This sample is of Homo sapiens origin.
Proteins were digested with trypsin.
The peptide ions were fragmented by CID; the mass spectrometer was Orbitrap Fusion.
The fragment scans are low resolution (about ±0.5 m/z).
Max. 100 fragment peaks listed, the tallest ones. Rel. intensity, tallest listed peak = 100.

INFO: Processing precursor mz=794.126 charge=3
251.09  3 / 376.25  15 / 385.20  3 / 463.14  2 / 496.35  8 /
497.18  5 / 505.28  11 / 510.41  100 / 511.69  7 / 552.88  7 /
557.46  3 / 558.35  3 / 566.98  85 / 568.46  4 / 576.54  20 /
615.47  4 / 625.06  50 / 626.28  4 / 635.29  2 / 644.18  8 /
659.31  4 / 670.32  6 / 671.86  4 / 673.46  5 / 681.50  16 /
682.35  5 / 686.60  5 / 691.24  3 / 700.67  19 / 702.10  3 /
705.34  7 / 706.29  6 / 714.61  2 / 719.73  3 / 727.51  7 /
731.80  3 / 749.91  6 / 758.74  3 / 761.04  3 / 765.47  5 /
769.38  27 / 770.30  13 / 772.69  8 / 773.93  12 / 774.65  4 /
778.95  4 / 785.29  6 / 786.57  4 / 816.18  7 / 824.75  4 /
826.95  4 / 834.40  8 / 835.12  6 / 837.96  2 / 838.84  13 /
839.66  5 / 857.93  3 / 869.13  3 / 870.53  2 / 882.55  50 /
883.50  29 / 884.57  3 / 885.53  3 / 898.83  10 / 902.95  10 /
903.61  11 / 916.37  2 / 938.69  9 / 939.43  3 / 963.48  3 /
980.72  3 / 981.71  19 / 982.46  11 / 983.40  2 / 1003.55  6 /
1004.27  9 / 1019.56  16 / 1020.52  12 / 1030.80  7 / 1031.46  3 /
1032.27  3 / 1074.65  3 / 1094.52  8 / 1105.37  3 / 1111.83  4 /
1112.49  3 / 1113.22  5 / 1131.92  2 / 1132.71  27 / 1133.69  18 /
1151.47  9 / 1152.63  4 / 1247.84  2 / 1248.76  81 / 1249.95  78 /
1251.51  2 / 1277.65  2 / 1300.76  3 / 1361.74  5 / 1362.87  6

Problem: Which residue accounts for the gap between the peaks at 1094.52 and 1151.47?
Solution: The observed gap, 56.95, agrees with the residue mass of glycine (G), 57.02.

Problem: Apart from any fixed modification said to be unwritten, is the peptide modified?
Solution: Yes, this peptide has a TMT 6/10/11-plex tag on the N-terminus and a TMT 6/10/11-plex tag on K18.

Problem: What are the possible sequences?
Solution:
#1 [+229.1629]-IGNGVVIHLPGLFEEAEK[+229.1629] | 99%

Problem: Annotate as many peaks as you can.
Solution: b8 2+ at 510.41; b9 2+ at 566.98; y9 at 1248.76; y9 isotope at 1249.95; y9 2+ at 625.06; b7 at 882.55; b7 isotope at 883.50; b9 at 1132.71; b6 at 769.38; y8 2+ or y3 at 576.54; b12 2+ at 700.67; b9 isotope at 1133.69; b8 or y17 2+ at 1019.56; y10 2+ at 681.50; y1 at 376.25; b14 2+ at 838.84; b6 isotope at 770.30; b13 2+ at 773.93; y2 at 505.28; b15 2+ at 902.95; b16 2+ at 938.69; y8 at 1151.47; b3-H2O at 496.35; b11 2+ at 644.18; y5 at 834.40; y7 at 1094.52; y4 at 705.34; b5 at 670.32; y11 2+ at 749.91; y10 at 1361.74; y8 isotope at 1152.63; b10 2+ at 615.47; y6-H2O at 963.48